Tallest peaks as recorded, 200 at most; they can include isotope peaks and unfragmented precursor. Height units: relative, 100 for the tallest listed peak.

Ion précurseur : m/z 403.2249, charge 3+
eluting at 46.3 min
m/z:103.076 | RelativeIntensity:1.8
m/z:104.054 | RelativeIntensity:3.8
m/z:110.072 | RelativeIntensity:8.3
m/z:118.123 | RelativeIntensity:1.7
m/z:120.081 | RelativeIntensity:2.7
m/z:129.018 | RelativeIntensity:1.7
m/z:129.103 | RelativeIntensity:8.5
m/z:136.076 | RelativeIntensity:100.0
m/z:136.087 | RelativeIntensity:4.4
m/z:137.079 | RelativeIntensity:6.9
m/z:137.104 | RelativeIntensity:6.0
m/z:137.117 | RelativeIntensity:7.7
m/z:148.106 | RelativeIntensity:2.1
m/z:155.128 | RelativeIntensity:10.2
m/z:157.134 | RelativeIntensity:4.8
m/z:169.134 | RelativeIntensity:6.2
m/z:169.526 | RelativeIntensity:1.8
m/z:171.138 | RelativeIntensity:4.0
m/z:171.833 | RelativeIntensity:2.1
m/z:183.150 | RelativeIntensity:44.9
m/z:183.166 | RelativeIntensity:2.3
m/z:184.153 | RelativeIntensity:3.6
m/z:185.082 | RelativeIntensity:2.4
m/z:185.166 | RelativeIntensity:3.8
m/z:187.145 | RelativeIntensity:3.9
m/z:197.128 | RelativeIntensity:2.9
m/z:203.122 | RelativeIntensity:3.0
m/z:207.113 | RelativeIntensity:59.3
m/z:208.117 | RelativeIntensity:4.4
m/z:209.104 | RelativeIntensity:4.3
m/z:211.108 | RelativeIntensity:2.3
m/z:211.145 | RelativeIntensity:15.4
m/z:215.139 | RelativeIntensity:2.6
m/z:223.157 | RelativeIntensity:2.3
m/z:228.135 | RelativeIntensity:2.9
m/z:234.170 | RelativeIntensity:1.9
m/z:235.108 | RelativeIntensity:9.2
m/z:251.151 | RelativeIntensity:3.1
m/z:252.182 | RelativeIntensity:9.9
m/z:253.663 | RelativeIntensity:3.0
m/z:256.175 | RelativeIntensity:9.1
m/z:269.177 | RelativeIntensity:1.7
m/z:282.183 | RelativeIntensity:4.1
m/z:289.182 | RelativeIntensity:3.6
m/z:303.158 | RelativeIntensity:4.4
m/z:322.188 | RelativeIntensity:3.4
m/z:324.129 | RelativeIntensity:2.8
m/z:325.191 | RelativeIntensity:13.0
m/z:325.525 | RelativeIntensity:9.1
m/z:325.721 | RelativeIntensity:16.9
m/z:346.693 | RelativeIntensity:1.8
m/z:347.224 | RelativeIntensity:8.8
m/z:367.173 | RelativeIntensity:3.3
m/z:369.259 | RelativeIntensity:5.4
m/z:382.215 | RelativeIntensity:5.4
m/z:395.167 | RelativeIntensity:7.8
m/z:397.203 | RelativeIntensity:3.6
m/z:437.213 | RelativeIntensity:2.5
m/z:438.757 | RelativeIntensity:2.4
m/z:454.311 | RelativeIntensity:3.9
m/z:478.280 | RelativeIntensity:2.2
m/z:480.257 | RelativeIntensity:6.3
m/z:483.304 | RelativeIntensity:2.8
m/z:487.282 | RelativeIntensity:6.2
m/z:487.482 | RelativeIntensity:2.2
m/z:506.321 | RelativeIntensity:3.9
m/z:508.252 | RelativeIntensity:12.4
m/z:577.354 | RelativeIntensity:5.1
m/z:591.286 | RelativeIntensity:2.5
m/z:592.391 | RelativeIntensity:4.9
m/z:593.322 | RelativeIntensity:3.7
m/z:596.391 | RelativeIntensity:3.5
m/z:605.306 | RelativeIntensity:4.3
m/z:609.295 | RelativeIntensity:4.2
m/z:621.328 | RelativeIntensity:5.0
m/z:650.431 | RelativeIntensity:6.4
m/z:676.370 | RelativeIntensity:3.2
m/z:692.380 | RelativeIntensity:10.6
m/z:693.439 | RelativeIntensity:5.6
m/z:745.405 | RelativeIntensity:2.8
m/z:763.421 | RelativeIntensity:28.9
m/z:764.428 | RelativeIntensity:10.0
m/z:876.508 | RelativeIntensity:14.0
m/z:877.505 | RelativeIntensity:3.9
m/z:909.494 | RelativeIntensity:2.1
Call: AYPLADAHLTK[Label:13C(6)15N(2)] - 99%
Modifications: a heavy SILAC label on K11; Molecular formula: C49[13C]6H86N12[15N]2O16; Error: +3.3 ppm; Explained intensity: 71%; Bonds covered: 9 of 10; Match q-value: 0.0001; Source protein: NHP2-like protein 1 (SNU13, P55769); Taxon: Homo sapiens
Fragment matches:
ion	m/z
y1+	155.128
y2+	256.175
y3+	369.259
y4+	506.321
y4++	253.663
y5+	577.354
y5++	289.182
y6+	692.380
y6++	346.693
y7+	763.421
y7++	382.215
y8+	876.508
y8++	438.757
y9++	487.282
y9+++	325.191
b2+	235.108
y1-H2O+	137.117
y7-H2O+	745.405
y9-H2O++	478.280
a2+	207.113
int PL-CO	183.150
int LT-CO	187.145
int LT-H2O	197.128
int AH	209.104
int PL	211.145
int LT	215.139
int HL-CO	223.157
int HL	251.151
int PLA	282.183
int AHL	322.188
int DAH	324.129
int ADAH	395.167
int DAHL	437.213
int PLADAH	605.306
imm. H	110.072
imm. Y	136.076
imm. Y M+1	137.079
int PL-CO M+1	184.153
a2+ M+1	208.117
y9+++ M+1	325.525
y7+ M+1	764.428
y8+ M+1	877.505

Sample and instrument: Organism: Homo sapiens. The sample: strain: MKN-74; material: cells; health: stomach cancer; fraction: fraction 7. Proteins were cut into peptides with trypsin. The instrument was Q Exactive, and the fragmentation method was HCD.